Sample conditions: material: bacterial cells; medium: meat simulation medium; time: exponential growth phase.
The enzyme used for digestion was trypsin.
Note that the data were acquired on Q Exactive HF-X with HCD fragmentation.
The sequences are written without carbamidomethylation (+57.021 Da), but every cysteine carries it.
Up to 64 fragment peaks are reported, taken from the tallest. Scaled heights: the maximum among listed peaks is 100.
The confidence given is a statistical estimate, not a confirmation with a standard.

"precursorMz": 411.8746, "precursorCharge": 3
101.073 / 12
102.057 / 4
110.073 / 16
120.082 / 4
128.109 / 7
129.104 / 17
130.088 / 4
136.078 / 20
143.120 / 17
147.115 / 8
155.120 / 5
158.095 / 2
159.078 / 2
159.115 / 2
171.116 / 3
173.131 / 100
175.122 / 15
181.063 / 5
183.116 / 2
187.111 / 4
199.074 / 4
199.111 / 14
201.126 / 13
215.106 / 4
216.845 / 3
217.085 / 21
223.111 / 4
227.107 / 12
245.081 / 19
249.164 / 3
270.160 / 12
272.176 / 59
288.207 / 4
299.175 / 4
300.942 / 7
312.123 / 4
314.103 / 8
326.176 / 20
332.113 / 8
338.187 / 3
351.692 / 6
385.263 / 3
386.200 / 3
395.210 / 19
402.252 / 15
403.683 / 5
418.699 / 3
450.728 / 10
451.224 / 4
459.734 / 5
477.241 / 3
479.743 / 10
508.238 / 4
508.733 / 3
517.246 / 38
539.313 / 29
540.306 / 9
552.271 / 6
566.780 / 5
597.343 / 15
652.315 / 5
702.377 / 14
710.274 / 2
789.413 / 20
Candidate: TVDESYHNLR [firm]
Precursor error: +18.9 ppm | Explained intensity: 60% | Bonds covered: 9 of 9 | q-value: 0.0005 | From protein: 3-oxoacyl-[acyl-carrier-protein] synthase 2 (fabF, A0A1D2LPD4) | Position in protein: 19-28 | Observed mass: 1232.602 Da | Termini: one end was not made by the enzyme | Residues the ladder does not order: none
Labelled peaks: {"102.057": "immonium E", "110.073": "immonium H", "136.078": "immonium Y", "158.095": "y1-NH3", "173.131": "a2", "175.122": "y1", "183.116": "b2-H2O", "187.111": "int VD-CO", "199.074": "int ES-H2O", "201.126": "b2", "215.106": "int VD", "217.085": "int ES", "245.081": "int DE", "270.160": "y4++", "288.207": "y2", "314.103": "int DES-H2O", "332.113": "int DES", "351.692": "y5++", "386.200": "y6-H2O++", "395.210": "y6++", "402.252": "y3", "450.728": "y7-H2O++", "459.734": "y7++", "508.238": "y8-H2O++", "508.733": "y8-NH3++", "517.246": "y8++", "539.313": "y4", "566.780": "y9++", "702.377": "y5", "789.413": "y6"}